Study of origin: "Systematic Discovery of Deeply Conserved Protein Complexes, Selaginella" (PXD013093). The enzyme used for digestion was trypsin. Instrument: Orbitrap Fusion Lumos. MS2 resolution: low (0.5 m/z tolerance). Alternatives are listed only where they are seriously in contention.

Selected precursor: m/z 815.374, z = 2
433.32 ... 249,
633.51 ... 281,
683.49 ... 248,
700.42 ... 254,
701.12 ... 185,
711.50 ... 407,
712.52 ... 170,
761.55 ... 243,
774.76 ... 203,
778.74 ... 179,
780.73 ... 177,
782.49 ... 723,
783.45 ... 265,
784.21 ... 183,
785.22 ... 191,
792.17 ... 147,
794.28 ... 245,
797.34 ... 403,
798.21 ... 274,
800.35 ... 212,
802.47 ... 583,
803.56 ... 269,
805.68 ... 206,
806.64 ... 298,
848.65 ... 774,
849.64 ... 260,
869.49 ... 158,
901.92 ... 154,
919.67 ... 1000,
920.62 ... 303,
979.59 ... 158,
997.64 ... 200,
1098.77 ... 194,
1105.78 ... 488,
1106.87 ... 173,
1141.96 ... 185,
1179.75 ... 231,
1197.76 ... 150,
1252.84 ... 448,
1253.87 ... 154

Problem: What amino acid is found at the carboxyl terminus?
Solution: R, arginine.

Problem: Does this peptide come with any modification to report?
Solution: Affirmative: oxidation on M3.

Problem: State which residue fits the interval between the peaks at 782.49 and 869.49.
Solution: The gap comes to 87.00. The residue that fits is serine (S), residue mass 87.03.

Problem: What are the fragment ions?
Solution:
y3: 433.32
y5: 633.51
y6: 761.55
y7: 848.65
y8: 919.67
y9: 1105.78
y10: 1252.84
y11++: 700.42
b5: 711.50
b6: 782.49
b7: 869.49
b8: 997.64
b9: 1098.77
b10: 1197.76
b8-H2O: 979.59
b10-H2O: 1179.75
a5: 683.49
prec-H2O++: 806.64
b5 iso1: 712.52
b6 iso1: 783.45
y7 iso1: 849.64
y8 iso1: 920.62
y9 iso1: 1106.87
y10 iso1: 1253.87

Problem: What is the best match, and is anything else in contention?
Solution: MVM[+15.9949]FWASQTVEER
Chance of being right: 85%
Also possible: M[+15.9949]VMFWASQTVEER (10%)

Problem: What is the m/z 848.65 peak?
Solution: The signal at m/z 848.65 corresponds to y7, namely the last 7 residues (SQTVEER), charge 1+.

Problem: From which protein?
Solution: Glycosyltransferase (SELMODRAFT_144884, D8R9K6), residues 110 to 122; the same sequence is also encoded elsewhere (other genes: 1).